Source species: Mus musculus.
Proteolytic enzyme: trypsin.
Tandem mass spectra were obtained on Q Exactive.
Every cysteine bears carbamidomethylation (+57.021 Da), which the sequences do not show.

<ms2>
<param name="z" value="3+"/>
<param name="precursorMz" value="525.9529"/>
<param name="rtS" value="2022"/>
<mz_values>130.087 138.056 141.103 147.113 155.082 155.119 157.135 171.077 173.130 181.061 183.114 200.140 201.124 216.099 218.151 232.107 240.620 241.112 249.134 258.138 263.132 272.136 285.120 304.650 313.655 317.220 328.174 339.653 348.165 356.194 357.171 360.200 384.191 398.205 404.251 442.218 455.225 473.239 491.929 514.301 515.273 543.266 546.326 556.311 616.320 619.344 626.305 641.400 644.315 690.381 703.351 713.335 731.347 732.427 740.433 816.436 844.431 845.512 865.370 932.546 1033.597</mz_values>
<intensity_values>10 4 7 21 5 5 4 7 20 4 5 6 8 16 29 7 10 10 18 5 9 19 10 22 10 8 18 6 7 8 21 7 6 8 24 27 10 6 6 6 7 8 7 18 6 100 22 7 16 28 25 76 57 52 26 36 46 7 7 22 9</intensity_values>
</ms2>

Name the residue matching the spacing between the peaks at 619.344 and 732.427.
Spacing 113.083 -> leucine or isoleucine (L/I), residue mass 113.084.

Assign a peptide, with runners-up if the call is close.
RGNNTTSLLSQSVAK (99%)

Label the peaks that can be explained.
y1 147.113
y2 218.151
y3 317.220
y4 404.251
y6 619.344
y7 732.427
y8 845.512
y9 932.546
y10 1033.597
b3 328.174
b4 442.218
b5 543.266
b5 2+ 272.136
b6 644.315
b7 731.347
b8 844.431
y1-NH3 130.087
y2-H2O 200.140
y2-NH3 201.124
y5-H2O 514.301
b5-H2O 2+ 263.132
b6-H2O 626.305
b6-H2O 2+ 313.655
b7-H2O 713.335
b7-H2O 2+ 357.171
a5 515.273
a6 616.320
a7 703.351
a8 816.436
int NT 216.099

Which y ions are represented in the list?
y1, y2, y3, y4, y6, y7, y8, y9 and y10.

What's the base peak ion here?
Ion y6 is the peak at m/z 619.344: the last 6 residues (SQSVAK), charge 1+.

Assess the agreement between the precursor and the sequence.
Since the calculated m/z is 525.9532, the error works out to -0.5 ppm.